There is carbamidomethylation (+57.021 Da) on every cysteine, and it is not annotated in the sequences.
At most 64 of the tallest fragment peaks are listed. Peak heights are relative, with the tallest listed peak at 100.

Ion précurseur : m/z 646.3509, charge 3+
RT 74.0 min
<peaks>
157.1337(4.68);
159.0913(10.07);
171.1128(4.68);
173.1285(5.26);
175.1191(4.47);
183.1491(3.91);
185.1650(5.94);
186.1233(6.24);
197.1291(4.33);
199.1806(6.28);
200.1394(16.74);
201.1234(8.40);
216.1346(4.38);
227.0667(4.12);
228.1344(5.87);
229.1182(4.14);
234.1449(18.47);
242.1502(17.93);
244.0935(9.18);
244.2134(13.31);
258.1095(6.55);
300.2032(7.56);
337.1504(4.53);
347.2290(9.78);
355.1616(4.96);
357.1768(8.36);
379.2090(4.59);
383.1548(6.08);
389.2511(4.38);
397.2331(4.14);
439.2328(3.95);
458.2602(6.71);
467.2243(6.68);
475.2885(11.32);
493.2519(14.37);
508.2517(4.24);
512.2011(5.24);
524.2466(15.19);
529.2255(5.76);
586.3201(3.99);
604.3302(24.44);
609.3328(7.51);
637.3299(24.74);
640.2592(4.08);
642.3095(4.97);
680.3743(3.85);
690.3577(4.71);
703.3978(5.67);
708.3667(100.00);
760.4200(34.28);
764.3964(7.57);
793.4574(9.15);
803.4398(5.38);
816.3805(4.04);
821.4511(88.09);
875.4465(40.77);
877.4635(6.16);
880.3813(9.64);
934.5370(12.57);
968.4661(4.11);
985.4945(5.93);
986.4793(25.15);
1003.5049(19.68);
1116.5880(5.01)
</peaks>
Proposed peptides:
1) SIEHGIAIIQDGVEQLSK (99%)
PTMs: none | Formula: C84H141N23O29 | Calculated mass: 1936.0266 Da | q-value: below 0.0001 | Source protein: Uncharacterized protein (EHI_029550, C4M7V6) | Neutral mass: 1936.031 Da | Order not shown by the fragments: S1-I2, E3-H4, S17-K18
Peaks accounted for: 171.1128: internal GI, 173.1285: a2, 201.1234: b2, 216.1346: y2-H2O, 229.1182: internal VE, 234.1449: y2, 242.1502: internal IQ, 244.0935: internal QD, 258.1095: internal EQ, 347.2290: y3, 357.1768: internal IQD, 379.2090: internal HGIA, 439.2328: a4, 458.2602: y4-NH3, 467.2243: b4, 475.2885: y4, 493.2519: y9-H2O^2, 524.2466: b5, 586.3201: y5-H2O, 604.3302: y5, 609.3328: a6, 637.3299: b6, 680.3743: a7, 690.3577: b7-H2O, 703.3978: y6, 708.3667: b7, 760.4200: y7, 793.4574: a8, 803.4398: b8-H2O, 821.4511: b8, 875.4465: y8, 934.5370: b9, 985.4945: y9-H2O, 986.4793: y9-NH3, 1003.5049: y9, 1116.5880: y10

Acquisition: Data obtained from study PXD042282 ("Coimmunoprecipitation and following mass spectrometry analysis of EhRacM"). The sample was prepared from Entamoeba histolytica HM-1:IMSS. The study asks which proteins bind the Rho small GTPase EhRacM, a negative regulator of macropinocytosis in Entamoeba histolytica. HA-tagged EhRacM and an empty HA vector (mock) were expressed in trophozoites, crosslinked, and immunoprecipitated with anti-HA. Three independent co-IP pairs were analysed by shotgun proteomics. Sample conditions: strain: HM-1:IMSS; material: trophozoites; genotype: HA-EhRacM overexpression; treatment: DSP crosslinking; medium: BIS medium; extract: anti-HA co-immunoprecipitation eluate. Digestion enzyme: trypsin. Tandem mass spectra were obtained on Orbitrap Fusion Lumos.